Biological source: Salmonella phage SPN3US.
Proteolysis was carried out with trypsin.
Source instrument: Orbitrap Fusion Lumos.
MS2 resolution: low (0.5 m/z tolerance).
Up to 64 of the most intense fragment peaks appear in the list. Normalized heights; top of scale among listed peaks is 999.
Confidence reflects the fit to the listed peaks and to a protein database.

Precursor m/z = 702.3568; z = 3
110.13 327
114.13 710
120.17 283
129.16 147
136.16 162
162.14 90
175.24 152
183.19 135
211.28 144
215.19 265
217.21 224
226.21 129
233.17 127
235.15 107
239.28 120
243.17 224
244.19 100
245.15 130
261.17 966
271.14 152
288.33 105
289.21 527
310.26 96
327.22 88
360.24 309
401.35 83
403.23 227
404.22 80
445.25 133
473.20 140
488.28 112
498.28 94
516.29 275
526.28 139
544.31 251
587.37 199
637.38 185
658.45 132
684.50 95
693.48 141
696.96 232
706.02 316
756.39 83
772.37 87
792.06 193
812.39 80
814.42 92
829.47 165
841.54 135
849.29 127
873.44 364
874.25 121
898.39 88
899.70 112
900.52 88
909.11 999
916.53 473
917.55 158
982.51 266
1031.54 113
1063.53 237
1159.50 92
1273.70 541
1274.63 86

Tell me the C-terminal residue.
Arginine, i.e. R.

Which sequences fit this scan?
(+42.01)-VFAYATHPIFSGNAANNLR (highly likely)

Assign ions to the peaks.
y1 175.24
y2 288.33
y4 516.29
y5 587.37
y6 658.45
y7 772.37
y8 829.47
y9 916.53
y10 1063.53
y12 1273.70
y12^2+ 637.38
y13^2+ 706.02
y14^2+ 756.39
y15^2+ 792.06
y16^2+ 873.44
y17^2+ 909.11
y18^2+ 982.51
b2 289.21
b3 360.24
y4-H2O 498.28
y8-NH3 812.39
b7-H2O 814.42
a1 114.13
a2 261.17
b2-H2O or y2-NH3 271.14
imm H 110.13
imm F 120.17
imm Y 136.16
y9 13C 917.55
y12 13C 1274.63

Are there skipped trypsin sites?
No missed cleavages.

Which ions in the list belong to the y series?
y1, y2, y4, y5, y6, y7, y8, y9, y10, y12, y13, y14, y15, y16, y17 and y18.

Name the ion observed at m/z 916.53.
The peak at m/z 916.53 comes from y9, that is, the last 9 residues (SGNAANNLR), charge 1+.